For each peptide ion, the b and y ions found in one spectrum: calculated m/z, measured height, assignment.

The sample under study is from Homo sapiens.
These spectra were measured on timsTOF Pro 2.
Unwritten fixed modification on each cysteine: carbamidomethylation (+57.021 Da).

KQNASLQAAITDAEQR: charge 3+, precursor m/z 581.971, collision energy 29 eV
1. 321.682[48] b6^2+
2. 371.204[35] b3
3. 385.711[19] b7^2+
4. 416.712[41] y7^2+
5. 421.230[33] b8^2+
6. 432.220[5] y3
7. 442.241[37] b4
8. 456.749[35] b9^2+
9. 503.257[17] y4
10. 529.273[37] b5
11. 563.814[16] b11^2+
12. 618.284[100] y5
13. 621.328[34] b12^2+
14. 642.357[23] b6
15. 656.846[36] b13^2+
16. 719.332[56] y6
17. 721.368[5] b14^2+
18. 770.416[56] b7
19. 832.416[52] y7
20. 841.453[72] b8
21. 903.453[35] y8
22. 912.490[39] b9
23. 974.490[23] y9
24. 1025.574[33] b10

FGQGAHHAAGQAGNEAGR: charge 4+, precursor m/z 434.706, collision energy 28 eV
1. 303.178[54] y3
2. 333.156[55] b3
3. 390.177[65] b4
4. 403.688[82] b8^2+
5. 430.204[66] y9^2+
6. 432.220[88] y4
7. 439.207[58] b9^2+
8. 461.214[63] b5
9. 467.718[100] b10^2+
10. 531.747[69] b11^2+
11. 546.263[60] y5
12. 595.776[82] b13^2+
13. 598.273[51] b6
14. 603.284[88] y6
15. 652.798[65] b14^2+
16. 674.322[54] y7
17. 735.332[83] b7
18. 802.380[50] y8
19. 806.369[31] b8
20. 859.402[21] y9
21. 877.406[40] b9
22. 930.439[20] y10
23. 934.428[34] b10

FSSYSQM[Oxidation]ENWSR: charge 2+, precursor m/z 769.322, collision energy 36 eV
1. 235.108[30] b2
2. 262.151[57] y2
3. 322.140[92] b3
4. 448.230[43] y3
5. 485.203[28] b4
6. 562.273[100] y4
7. 691.316[14] y5
8. 700.294[39] b6
9. 838.351[16] y6
10. 966.410[70] y7
11. 1053.442[64] y8
12. 1090.415[17] b9
13. 1216.505[35] y9
14. 1303.537[40] y10
15. 1390.569[24] y11

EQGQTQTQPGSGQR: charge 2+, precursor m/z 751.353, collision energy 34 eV
1. 258.108[25] b2
2. 360.199[28] y3
3. 443.188[24] b4
4. 504.252[14] y5
5. 544.236[11] b5
6. 601.305[100] y6
7. 672.295[15] b6
8. 729.364[22] y7
9. 773.342[17] b7
10. 830.411[60] y8
11. 901.401[14] b8
12. 958.470[9] y9
13. 1059.518[15] y10
14. 1142.507[12] b11
15. 1187.576[22] y11
16. 1244.598[10] y12

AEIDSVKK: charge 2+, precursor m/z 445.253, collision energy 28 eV
1. 275.208[34] y2
2. 374.276[12] y3
3. 461.308[20] y4
4. 516.230[26] b5
5. 576.335[37] y5
6. 689.419[100] y6
7. 743.393[8] b7
8. 818.462[29] y7

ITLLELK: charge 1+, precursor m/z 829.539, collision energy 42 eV
1. 215.139[43] b2
2. 260.197[34] y2
3. 328.223[68] b3
4. 389.239[67] y3
5. 441.307[28] b4
6. 502.324[32] y4
7. 570.350[100] b5
8. 615.408[49] y5
9. 683.434[86] b6

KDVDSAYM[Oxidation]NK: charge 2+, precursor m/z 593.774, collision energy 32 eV
1. 343.198[43] b3
2. 458.225[50] b4
3. 729.324[20] y6
4. 844.351[100] y7
5. 926.392[23] b8
6. 943.419[49] y8
7. 1040.435[22] b9
8. 1058.446[49] y9

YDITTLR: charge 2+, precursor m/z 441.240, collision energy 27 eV
1. 279.098[28] b2
2. 288.203[39] y2
3. 389.251[33] y3
4. 490.298[92] y4
5. 603.382[100] y5
6. 718.409[51] y6

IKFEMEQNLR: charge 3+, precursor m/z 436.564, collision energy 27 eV
1. 288.203[22] y2
2. 402.246[100] y3
3. 518.297[24] b4
4. 530.305[39] y4
5. 597.800[40] y9^2+
6. 659.347[33] y5
7. 790.388[24] y6
8. 919.430[17] y7
9. 1066.499[36] y8

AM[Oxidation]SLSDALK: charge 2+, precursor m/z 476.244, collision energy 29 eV
1. 260.197[16] y2
2. 331.234[33] y3
3. 446.261[28] y4
4. 533.293[39] y5
5. 621.255[26] b6
6. 646.377[39] y6
7. 733.409[100] y7
8. 805.376[8] b8
9. 880.444[8] y8

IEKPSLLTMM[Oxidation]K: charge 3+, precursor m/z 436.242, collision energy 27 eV
1. 294.148[79] y2
2. 425.189[38] y3
3. 468.748[100] y8^2+
4. 526.236[55] y4
5. 555.314[52] b5
6. 639.320[17] y5
7. 668.398[53] b6
8. 752.404[10] y6
9. 839.437[47] y7
10. 936.489[46] y8